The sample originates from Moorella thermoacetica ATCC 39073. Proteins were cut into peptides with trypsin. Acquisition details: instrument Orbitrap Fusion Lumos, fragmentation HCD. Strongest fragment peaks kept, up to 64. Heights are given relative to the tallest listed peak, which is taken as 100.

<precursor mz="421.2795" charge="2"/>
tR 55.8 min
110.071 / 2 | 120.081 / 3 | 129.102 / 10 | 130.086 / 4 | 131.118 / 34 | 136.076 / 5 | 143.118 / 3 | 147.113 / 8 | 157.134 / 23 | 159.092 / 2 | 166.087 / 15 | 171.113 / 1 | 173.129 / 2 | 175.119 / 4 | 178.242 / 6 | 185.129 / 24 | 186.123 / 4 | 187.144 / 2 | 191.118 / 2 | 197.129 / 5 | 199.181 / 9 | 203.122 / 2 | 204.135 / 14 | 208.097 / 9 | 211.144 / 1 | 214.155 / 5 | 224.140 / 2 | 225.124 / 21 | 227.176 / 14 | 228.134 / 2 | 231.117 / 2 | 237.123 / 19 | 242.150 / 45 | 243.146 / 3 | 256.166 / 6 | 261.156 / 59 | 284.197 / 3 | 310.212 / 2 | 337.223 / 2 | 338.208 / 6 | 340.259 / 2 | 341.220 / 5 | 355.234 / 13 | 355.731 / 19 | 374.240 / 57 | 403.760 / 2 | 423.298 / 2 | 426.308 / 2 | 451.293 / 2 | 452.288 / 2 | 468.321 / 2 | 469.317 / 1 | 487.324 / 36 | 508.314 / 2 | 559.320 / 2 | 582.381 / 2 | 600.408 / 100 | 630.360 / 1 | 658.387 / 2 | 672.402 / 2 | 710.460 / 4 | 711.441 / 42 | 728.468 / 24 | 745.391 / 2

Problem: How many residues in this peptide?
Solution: Number of residues: 8.

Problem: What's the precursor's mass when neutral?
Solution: Subtract 1.00728 from the m/z and multiply the result by 2: 840.544 Da.

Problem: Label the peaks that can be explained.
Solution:
129.102 y1-H2O
130.086 y1-NH3
143.118 internal-LG-CO
147.113 y1
171.113 internal-LG
186.123 y2-H2O
199.181 internal-LL-CO
204.135 y2
214.155 a2
224.140 b2-H2O
225.124 b2-NH3
227.176 internal-LL
228.134 internal-LGG
242.150 b2
243.146 y3-H2O
261.156 y3
284.197 internal-LLG
337.223 b3-H2O
338.208 b3-NH3
340.259 internal-LLL
341.220 internal-LLGG
355.234 b3
374.240 y4
451.293 b4-NH3
468.321 b4
487.324 y5
600.408 y6
711.441 y7-NH3
728.468 y7

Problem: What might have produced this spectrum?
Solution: LQLLLGGK
Probability correct: 0.99